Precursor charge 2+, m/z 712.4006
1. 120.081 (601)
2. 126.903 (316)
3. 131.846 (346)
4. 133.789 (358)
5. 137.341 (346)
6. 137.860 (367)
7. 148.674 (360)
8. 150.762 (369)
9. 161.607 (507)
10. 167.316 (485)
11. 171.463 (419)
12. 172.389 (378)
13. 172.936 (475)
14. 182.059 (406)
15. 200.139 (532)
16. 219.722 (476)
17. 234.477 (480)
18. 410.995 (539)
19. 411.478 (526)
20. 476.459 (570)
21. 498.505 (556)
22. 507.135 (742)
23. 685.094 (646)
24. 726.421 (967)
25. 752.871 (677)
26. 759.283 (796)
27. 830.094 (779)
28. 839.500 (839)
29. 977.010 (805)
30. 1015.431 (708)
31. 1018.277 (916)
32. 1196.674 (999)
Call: QVTQQIFTFALK, probability 90%
Modifications: none; Molecular formula: C67H106N16O18; Observed mass: 1422.787 Da; Stretches of unproven order: Q1-V2, T3-Q5, F7-K12
Identified fragments: 120.081 is imm. F | 200.139 is a2 | 726.421 is y6 | 839.500 is y7 | 1196.674 is y10

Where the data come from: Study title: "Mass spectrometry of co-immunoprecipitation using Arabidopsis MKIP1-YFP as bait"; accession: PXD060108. Source organism: Arabidopsis thaliana. The sample: strain: Col-0; extract: anti-YFP co-immunoprecipitate. The digestion used trypsin. Instrument = Q Exactive. Multiply charged fragments may be listed at their singly charged m/z, since the data were charge-deconvoluted.